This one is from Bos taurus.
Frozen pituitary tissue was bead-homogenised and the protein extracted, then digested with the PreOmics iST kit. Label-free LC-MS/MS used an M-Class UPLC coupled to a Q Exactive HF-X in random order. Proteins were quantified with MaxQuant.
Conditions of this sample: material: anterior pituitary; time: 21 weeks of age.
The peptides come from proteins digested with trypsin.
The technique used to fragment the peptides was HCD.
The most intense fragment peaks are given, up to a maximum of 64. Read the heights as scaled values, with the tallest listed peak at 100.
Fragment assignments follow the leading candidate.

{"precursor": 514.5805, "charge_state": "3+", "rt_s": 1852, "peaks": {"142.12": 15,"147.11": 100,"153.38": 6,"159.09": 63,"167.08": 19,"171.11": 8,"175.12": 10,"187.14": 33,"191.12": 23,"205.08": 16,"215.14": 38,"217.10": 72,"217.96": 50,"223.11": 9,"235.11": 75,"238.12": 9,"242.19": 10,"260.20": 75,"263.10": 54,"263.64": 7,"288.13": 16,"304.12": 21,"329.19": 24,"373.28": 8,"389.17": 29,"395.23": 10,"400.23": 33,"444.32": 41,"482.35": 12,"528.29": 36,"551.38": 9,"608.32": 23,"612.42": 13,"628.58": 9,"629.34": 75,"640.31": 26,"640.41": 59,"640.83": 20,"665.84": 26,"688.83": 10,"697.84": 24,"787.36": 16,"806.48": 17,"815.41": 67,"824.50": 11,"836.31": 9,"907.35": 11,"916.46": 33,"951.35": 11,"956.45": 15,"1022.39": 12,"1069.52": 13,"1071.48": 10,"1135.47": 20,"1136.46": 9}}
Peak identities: y1 (147.11) | y2 (260.20) | y3 (373.28) | y3(2+) (187.14) | y4 (444.32) | y11(2+) (640.31) | y12(2+) (697.84) | b2 (263.10) | y2-H2O (242.19) | y11-CH4SO(2+) (608.32) | y12-CH4SO(2+) (665.84) | y12-H2O(2+) (688.83) | a2 (235.11)
Peptide call: FDTNM(+15.99)RSDDALLK 99%
Formula: C64H104N18O24S | Mass error: +0.3 ppm | Bond coverage: 6 of 12 | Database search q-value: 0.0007 | Neutral mass: 1540.720 Da